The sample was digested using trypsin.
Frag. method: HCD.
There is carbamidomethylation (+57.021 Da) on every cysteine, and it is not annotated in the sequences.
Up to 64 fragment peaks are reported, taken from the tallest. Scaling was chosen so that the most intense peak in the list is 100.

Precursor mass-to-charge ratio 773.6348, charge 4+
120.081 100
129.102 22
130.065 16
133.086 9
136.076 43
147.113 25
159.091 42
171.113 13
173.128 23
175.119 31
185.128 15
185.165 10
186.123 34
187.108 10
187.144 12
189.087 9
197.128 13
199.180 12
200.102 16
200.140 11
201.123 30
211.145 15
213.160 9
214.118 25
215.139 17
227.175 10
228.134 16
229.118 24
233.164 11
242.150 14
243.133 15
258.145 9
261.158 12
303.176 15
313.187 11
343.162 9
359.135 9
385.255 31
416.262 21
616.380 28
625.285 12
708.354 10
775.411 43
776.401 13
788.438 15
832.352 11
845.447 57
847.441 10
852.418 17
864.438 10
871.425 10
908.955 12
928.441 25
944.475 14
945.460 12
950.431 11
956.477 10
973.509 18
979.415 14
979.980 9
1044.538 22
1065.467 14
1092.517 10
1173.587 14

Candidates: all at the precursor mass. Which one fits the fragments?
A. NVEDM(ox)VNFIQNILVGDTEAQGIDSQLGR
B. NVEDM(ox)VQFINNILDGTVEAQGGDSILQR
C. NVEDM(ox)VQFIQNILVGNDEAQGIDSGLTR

Choice B, NVEDM(ox)VQFINNILDGTVEAQGGDSILQR.

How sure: 99%
Annotated peaks: [(120.081, "imm. F"), (175.119, "y1"), (186.123, "a2"), (214.118, "b2"), (258.145, "internal GTV"), (303.176, "y2"), (343.162, "b3"), (416.262, "y3"), (616.380, "y5"), (788.438, "y7"), (832.352, "b7"), (845.447, "y8"), (956.477, "y9-NH3"), (973.509, "y9"), (979.415, "b8"), (1044.538, "y10"), (1092.517, "b9"), (1173.587, "y11")]